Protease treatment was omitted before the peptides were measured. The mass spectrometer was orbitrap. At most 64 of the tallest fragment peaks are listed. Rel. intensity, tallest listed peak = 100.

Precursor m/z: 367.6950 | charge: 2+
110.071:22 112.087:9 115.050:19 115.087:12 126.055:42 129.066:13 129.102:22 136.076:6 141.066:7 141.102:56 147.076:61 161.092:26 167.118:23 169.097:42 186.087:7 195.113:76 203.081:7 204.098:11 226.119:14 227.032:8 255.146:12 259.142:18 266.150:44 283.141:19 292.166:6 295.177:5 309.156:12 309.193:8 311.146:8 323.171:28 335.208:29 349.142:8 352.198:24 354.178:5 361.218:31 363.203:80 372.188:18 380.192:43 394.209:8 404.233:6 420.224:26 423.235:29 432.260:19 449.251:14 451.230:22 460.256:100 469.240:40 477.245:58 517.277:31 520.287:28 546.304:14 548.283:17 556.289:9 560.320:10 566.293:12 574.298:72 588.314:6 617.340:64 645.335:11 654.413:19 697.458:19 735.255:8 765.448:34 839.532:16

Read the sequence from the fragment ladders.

Precursor neutral mass is 733.375 Da (m/z 367.6950, charge state 2+).

The y ions, taken from the C-terminus, build up from water plus a proton (19.018):
y(n) 147.076: +128.058 = a gap (could be Q, or A + G, in either order)
y(n) 204.098: +57.022 = G
y(n) 372.188: +168.090 = a gap (could be A + P, in either order)
y(n) 469.240: +97.052 = P
y(n) 566.293: +97.053 = P
MH+ minus the last y ion: 168.09 = a gap (could be A + P, in either order)

b ions: N-terminus first, starting mass one proton (1.007):
b2 169.097: +168.090 = a gap (could be A + P, in either order)
b3 266.150: +97.053 = P
b4 363.203: +97.053 = P
b5 460.256: +97.053 = P
b(n) 588.314: +128.058 = a gap (could be Q, or A + G, in either order)
b(n) 645.335: +57.021 = G
Step from the final b ion to the whole peptide (MH+ - H2O): 71.04 = A

Joining the ladders at b 460.256 and y 204.098: 71.04 = A

Reading, N- to C-terminus: {168.090}PPPAGGA (unresolved stretches are given as masses).

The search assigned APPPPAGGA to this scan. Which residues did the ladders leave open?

The gap of 168.090 is AP, calculated 168.090.
Whole peptide: calculated 733.376 Da, measured 733.375.

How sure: 98%
Fragment matches:
  129.07 y2-H2O
  141.10 a2
  147.08 y2
  169.10 b2
  186.09 y3-H2O
  204.10 y3
  226.12 internal PAG
  266.15 b3
  283.14 internal PAGG
  292.17 internal PPP
  323.17 internal PPAG
  335.21 a4
  363.20 b4
  372.19 y5
  380.19 internal PPAGG
  420.22 internal PPPAG
  432.26 a5
  460.26 b5
  469.24 y6
  477.25 internal PPPAGG
  517.28 internal PPPPAG
  560.32 a7
  566.29 y7
  588.31 b7
  617.34 a8
  645.34 b8